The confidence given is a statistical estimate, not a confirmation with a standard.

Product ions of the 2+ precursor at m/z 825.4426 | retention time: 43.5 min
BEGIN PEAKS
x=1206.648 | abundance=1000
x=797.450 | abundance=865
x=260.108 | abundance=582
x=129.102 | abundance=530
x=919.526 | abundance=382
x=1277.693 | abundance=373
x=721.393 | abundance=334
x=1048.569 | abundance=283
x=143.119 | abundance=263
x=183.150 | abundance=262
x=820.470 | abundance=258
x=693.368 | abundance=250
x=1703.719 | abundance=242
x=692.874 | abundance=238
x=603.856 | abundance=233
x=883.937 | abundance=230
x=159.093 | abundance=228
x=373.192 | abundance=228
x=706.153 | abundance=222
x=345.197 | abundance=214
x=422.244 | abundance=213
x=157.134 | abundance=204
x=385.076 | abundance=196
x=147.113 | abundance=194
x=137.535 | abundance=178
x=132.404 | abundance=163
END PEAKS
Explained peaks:
- 147.113: y(1)
- 422.244: y(4)
- 721.393: y(7)
- 820.470: y(8)
- 919.526: y(9)
- 1048.569: y(10)
- 1206.648: y(12)
- 1277.693: y(13)
- 260.108: b(3)
- 373.192: b(4)
- 129.102: y(1)-H2O
- 345.197: a(4)
Suggested sequence: AMGLAGTEVVAEVFAGK
Confidence: good, 90%
Other contenders: none
Formula: C73H120N18O23S
Monoisotopic mass: 1648.8494 Da
Intensity explained: 55%
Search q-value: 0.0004
Source protein: Nicotinate phosphoribosyltransferase (SAMN02745219_02873, A0A1M6KG07)
Location: 51-67

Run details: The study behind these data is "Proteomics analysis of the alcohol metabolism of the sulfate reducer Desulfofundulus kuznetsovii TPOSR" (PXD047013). The sample under study is from Desulfofundulus sp. TPOSR. Experimental condition: strain: TPOSR (DSM 110707); genome: GCF_011393055.1; material: cells; treatment: lactate (20 mM) as electron donor; time: mid-exponential phase. enzyme=trypsin. MS instrument: Orbitrap Exploris 480 | fragmentation: HCD.